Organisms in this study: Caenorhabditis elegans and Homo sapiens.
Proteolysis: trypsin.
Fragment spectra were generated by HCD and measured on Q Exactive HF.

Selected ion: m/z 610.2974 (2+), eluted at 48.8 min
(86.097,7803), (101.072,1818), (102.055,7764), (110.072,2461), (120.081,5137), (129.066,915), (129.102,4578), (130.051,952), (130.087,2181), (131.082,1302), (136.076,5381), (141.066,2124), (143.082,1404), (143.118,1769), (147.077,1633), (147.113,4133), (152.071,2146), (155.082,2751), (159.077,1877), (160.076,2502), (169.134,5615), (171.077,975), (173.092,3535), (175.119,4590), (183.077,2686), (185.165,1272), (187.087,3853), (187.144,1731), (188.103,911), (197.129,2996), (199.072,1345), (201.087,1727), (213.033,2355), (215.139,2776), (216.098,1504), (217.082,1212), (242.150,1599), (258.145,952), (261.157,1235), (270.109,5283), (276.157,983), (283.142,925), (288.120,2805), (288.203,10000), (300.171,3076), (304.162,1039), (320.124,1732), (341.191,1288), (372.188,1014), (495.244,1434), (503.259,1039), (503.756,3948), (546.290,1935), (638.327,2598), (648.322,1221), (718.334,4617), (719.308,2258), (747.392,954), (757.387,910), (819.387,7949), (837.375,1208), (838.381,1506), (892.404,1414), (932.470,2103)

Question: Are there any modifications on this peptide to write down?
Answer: No, none to report.

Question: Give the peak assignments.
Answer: {"288.203": "y2", "819.387": "y7", "86.097": "Imm-L/I", "102.055": "Imm-E", "270.109": "b3-H2O", "718.334": "y6", "175.119": "y1", "288.120": "b3", "141.066": "b2-H2O", "932.470": "y8", "546.290": "y4", "159.077": "b2", "131.082": "a2"}

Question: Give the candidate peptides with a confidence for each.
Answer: ASEITGDEELR
Estimated probability: 99%

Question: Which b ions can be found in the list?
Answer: b2 and b3.

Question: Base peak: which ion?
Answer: That's y2 at m/z 288.203, in other words the last 2 residues (LR), charge 1+.